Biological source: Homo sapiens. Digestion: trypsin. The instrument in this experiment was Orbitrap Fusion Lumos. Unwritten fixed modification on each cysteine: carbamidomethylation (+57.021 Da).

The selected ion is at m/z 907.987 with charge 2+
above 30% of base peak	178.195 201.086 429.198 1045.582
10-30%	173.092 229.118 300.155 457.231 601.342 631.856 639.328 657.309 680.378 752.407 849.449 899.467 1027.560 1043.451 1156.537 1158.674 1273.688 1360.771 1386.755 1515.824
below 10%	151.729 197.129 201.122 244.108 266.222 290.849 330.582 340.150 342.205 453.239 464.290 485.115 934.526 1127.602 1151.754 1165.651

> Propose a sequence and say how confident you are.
{"AEVEIN(+0.98)IPVTFHGLFK": 0.99}

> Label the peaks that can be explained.
464.290  y(4)
601.342  y(5)
849.449  y(7)
1045.582  y(9)
1158.674  y(10)
1273.688  y(11)
1386.755  y(12)
1515.824  y(13)
201.086  b(2)
300.155  b(3)
429.198  b(4)
657.309  b(6)
1027.560  y(9)-H2O
752.407  b(14)-H2O++
173.092  a(2)
899.467  parent-NH3++
197.129  int. PV
201.122  int. VT
229.118  int. EV
457.231  int. VEIN(+0.98)
639.328  int. PVTFHG

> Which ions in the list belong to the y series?
y4, y5, y7, y9, y10, y11, y12 and y13.

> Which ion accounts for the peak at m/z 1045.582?
The ion y(9) accounts for m/z 1045.582: the last 9 residues (PVTFHGLFK), charge 1+.